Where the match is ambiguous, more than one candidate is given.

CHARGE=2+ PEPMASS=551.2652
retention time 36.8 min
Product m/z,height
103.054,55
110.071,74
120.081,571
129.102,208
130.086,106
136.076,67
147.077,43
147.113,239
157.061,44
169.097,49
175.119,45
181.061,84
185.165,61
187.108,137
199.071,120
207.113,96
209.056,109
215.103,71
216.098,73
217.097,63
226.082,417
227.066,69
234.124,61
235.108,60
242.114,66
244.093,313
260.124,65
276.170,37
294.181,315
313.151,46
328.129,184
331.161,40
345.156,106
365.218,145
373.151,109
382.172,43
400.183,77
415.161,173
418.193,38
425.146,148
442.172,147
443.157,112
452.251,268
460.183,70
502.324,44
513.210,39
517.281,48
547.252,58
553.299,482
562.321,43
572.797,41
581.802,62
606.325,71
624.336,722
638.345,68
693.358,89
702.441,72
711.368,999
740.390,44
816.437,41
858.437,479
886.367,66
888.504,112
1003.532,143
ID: ENFSATSAFK, almost certain, 99%
Mass error: +1.8 ppm
Cleavages seen: 8 of 9
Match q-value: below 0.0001
Observed mass: 1100.516 Da
What each peak is:
  147.113 y1
  294.181 y2
  365.218 y3
  452.251 y4
  553.299 y5
  624.336 y6
  711.368 y7
  858.437 y8
  244.093 b2
  129.102 y1-H2O
  130.086 y1-NH3
  276.170 y2-H2O
  606.325 y6-H2O
  693.358 y7-H2O
  226.082 b2-H2O
  227.066 b2-NH3
  373.151 b3-H2O
  460.183 b4-H2O
  216.098 a2
  207.113 internal FS-CO
  217.097 internal FS-H2O
  235.108 internal FS
  242.114 internal SAT-H2O
  260.124 internal SAT
  331.161 internal ATSA
  120.081 imm F
Probably co-isolated: VDGETVLIEK [z=2] - b2 215.103, y4 502.324, y6 702.441, y8 888.504, y9 1003.532

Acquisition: The study's record names Sulfurospirillum multivorans and Sulfurospirillum cavolei NBRC 109482. Sample details: material: cells; extract: crude extract, short SDS gel cleanup. Enzyme: trypsin. Spectra were acquired by HCD fragmentation; the instrument was Orbitrap Fusion.